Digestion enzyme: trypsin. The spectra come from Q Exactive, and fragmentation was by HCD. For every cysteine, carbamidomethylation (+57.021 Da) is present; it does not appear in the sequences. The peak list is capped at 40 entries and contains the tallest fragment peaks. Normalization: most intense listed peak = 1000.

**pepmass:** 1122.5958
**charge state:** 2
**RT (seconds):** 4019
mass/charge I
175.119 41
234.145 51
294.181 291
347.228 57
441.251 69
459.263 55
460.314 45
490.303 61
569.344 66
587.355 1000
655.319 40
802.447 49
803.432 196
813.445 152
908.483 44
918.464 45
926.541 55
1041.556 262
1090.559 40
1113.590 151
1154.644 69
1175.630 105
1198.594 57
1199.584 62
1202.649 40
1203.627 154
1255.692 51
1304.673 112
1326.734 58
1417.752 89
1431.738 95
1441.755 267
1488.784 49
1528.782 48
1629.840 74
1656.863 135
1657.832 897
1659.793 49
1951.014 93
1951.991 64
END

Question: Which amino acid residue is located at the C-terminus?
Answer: K = lysine.

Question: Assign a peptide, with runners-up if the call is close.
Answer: VSLERLDLDLTADSQ[+0.9840]PPVFK
Conf.: confident, 99%

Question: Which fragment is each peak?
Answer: 294.181 -> y2, 441.251 -> int PPVF, 490.303 -> y4, 587.355 -> y5, 803.432 -> y7, 813.445 -> b7, 908.483 -> y16++, 918.464 -> y8, 926.541 -> b8, 1041.556 -> b9, 1090.559 -> y10, 1113.590 -> precursor-H2O++, 1154.644 -> b10, 1203.627 -> y11, 1255.692 -> b11, 1326.734 -> b12, 1431.738 -> y13, 1441.755 -> b13, 1528.782 -> b14, 1629.840 -> a15, 1657.832 -> b15, 1951.014 -> b18

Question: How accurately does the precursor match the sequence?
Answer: The m/z calculates to 1122.5915, so the error is +3.8 ppm.

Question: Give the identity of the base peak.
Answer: The peak at m/z 587.355 comes from y5, that is, the last 5 residues (PPVFK), charge 1+.